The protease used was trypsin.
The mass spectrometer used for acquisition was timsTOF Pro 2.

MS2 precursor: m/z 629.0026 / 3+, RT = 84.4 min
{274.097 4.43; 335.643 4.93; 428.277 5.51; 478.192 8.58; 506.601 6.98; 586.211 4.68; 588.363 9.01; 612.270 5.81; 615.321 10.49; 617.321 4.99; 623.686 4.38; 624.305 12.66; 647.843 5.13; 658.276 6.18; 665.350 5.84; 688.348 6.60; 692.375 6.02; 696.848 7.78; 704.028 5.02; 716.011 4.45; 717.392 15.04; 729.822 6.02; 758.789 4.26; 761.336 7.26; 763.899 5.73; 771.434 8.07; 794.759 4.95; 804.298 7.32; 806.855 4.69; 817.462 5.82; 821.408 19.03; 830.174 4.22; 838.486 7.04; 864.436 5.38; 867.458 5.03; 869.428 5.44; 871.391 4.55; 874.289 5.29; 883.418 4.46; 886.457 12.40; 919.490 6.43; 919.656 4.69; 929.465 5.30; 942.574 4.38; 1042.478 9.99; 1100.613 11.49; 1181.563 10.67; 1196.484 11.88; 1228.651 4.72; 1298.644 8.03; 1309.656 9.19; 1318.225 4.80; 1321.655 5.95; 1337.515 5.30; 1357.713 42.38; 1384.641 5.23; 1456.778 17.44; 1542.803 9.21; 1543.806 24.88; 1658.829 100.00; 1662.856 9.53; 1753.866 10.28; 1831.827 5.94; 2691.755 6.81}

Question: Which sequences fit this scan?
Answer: LLDSVEQDFHLEIAKK
How sure: 0.99

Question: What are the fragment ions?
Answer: y5 = 588.363, y13-NH3^2+ = 763.899, y14-NH3^2+ = 821.408, b8-NH3 = 883.418, y15^2+ = 886.457, y9 = 1100.613, y10 = 1228.651, y11 = 1357.713, y12 = 1456.778, y13 = 1543.806, y14 = 1658.829